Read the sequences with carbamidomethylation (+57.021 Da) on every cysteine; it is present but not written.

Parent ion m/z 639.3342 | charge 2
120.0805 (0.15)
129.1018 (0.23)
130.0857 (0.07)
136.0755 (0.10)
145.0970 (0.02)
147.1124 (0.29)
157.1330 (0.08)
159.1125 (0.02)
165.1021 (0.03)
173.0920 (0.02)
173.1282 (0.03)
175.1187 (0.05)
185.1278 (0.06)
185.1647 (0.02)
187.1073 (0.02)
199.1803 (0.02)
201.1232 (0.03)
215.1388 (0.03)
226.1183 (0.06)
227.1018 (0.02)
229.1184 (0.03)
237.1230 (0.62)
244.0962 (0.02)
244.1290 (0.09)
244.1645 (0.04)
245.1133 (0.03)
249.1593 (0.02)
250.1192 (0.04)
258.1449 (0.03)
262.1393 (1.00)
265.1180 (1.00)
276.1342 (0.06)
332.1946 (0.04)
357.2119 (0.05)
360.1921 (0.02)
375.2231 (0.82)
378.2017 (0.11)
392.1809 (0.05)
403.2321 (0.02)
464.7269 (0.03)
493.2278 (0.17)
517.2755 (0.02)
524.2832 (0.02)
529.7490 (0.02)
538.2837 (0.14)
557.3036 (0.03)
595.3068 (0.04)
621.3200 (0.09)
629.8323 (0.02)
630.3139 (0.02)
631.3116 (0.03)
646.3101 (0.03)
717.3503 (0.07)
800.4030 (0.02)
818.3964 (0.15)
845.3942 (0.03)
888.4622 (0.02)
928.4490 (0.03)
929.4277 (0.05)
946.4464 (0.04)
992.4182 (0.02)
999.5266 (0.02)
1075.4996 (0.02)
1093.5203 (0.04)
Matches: {"ALFQTAENAGQK": "fairly high"}
Modified residues: none
Monoisotopic mass: 1276.6412 Da
Precursor error: +9.9 ppm
Intensity explained: 22%
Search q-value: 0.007
Order not shown by the fragments: A1-L2, G10-Q11
Fragment assignments: 147.1124 [y1 +K], 403.2321 [y4 +AGQ], 517.2755 [y5 +N], 646.3101 [y6 +E], 717.3503 [y7 +A], 818.3964 [y8 +T], 1093.5203 [y10 +FQ], 185.1278 [b2 +AL], 332.1946 [b3 +F], 946.4464 [b9], 129.1018 [y1-H2O], 130.0857 [y1-NH3], 258.1449 [y2-NH3], 464.7269 [y9-H2O++], 1075.4996 [y10-H2O], 928.4490 [b9-H2O], 929.4277 [b9-NH3], 157.1330 [a2], 630.3139 [prec-H2O++], 120.0805 [imm. F]

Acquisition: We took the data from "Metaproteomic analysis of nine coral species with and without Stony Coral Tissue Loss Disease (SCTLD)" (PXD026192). The proteins underwent trypsin digestion. Instrument of acquisition: Orbitrap Fusion Lumos.